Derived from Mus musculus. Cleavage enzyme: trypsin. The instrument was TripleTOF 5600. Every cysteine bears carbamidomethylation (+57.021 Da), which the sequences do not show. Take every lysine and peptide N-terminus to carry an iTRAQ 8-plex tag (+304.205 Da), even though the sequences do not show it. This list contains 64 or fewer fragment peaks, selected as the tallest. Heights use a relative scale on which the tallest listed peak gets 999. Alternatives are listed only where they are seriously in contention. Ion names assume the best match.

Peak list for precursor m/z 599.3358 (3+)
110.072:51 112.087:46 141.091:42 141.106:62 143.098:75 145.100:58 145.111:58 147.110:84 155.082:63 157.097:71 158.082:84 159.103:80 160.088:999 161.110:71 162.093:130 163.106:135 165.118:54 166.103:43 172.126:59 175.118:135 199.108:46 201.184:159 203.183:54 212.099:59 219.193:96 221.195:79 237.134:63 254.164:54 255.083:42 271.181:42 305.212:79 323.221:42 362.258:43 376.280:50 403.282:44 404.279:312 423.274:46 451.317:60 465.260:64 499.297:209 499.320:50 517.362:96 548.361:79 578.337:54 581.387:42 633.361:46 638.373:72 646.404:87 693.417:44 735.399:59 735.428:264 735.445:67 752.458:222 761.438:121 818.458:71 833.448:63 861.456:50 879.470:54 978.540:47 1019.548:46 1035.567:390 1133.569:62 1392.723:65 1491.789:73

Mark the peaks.
y1 +R 175.118; y4 +PNL 499.297; y6 +PR 752.458; y8 +PE 978.540; y9 +G 1035.567; y12 +IED 1392.723; b1 +V 404.279; b2 +I 517.362; b3 +E 646.404; b4 +D 761.438; b5 +G 818.458; y2-NH3 271.181; y5-NH3 638.373; y6-NH3 735.428; y10-NH3 1133.569; b11-NH3 1491.789; a1 376.280; internal-PRPNL 578.337; imm(R-NH3) 112.087; intact tag 305.212

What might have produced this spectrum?
VIEDGPEPRPNLR
Probability: 99%

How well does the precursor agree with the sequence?
Calculated m/z: 599.3371; error: -2.2 ppm.

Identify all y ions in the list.
y1, y4, y6, y8, y9 and y12.

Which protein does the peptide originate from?
RNA helicase aquarius (Aqr, Q8CFQ3), residues 607 to 619.